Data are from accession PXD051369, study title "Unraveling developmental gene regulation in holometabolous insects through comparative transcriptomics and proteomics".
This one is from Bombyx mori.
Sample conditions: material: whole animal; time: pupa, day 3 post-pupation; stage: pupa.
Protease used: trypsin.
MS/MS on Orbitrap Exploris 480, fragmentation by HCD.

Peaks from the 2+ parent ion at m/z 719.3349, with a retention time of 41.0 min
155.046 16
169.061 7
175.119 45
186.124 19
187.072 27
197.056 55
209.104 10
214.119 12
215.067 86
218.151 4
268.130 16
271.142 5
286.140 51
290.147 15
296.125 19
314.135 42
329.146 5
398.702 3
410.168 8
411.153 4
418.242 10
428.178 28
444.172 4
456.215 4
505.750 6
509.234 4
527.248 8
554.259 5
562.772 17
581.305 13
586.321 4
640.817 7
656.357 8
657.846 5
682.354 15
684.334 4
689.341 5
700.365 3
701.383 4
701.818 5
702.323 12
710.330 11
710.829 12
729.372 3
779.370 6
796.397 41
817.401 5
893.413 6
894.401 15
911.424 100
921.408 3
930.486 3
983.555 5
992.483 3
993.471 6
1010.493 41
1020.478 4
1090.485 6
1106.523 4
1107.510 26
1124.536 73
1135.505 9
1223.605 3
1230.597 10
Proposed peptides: {"(ac)-DGVNVDNTYKDR": "80%"}
Labelled peaks:
175.119 → y1
290.147 → y2
418.242 → y3
581.305 → y4
682.354 → y5
796.397 → y6
398.702 → y6^2+
911.424 → y7
456.215 → y7^2+
1010.493 → y8
505.750 → y8^2+
1124.536 → y9
562.772 → y9^2+
1223.605 → y10
640.817 → y11^2+
215.067 → b2
314.135 → b3
428.178 → b4
527.248 → b5
779.370 → y6-NH3
893.413 → y7-H2O
894.401 → y7-NH3
992.483 → y8-H2O
993.471 → y8-NH3
1106.523 → y9-H2O
1107.510 → y9-NH3
554.259 → y9-NH3^2+
197.056 → b2-H2O
296.125 → b3-H2O
410.168 → b4-H2O
411.153 → b4-NH3
509.234 → b5-H2O
187.072 → a2
286.140 → a3
710.330 → parent-H2O^2+
710.829 → parent-NH3^2+
186.124 → int(VN-CO)
214.119 → int(VN)
271.142 → int(GVN)
329.146 → int(NVD)